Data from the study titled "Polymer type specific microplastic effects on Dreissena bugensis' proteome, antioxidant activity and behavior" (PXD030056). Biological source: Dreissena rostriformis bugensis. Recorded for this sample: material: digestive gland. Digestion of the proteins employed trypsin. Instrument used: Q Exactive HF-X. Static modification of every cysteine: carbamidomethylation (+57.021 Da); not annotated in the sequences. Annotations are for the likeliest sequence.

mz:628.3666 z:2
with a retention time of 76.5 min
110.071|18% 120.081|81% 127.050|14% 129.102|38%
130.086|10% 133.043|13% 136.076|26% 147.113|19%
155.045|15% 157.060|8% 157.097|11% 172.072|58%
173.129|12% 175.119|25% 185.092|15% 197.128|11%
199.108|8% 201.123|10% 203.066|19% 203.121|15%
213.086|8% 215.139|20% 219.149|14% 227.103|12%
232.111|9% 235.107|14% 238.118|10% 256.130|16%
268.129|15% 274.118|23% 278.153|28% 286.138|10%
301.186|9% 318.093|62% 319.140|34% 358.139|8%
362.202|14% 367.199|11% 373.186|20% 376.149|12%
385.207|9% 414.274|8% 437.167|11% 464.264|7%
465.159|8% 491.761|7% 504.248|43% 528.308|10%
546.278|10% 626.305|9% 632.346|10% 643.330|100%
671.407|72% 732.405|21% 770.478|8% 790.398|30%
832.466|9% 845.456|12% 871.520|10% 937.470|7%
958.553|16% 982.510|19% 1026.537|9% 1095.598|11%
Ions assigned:
| m/z | ion |
|---|---|
| 671.407 | y7 |
| 129.102 | y1-H2O |
| 147.113 | y1 |
| 958.553 | y10 |
| 362.202 | y4 |
| 173.129 | a2 |
| 367.199 | b4-H2O |
| 871.520 | y9 |
| 201.123 | b2 |
| 130.086 | y1-NH3 |
| 528.308 | y11++ |
| 385.207 | b4 |
| 770.478 | y8 |
Candidate: ISPSTVPLVSAGK
Reliability: 99%
Not ruled out: none close
PTMs: none
Formula: C56H98N14O18
Monoisotopic mass: 1254.7184 Da
Precursor mass error: +0.2 ppm
Cleavages seen: 7 of 12
Protein match: Uncharacterized protein (DPMN_167693, A0A9D4F505)
Position in protein: 493-505
Measured neutral mass: 1254.719 Da
Another precursor seems to contribute: GNFVGPTILHNVKPEMK (3+, m/z 627.67): b2 172.072, y2 278.153, b3 319.140, y4 504.248, y5 632.346, y7 845.456, y8 982.510, y9 1095.598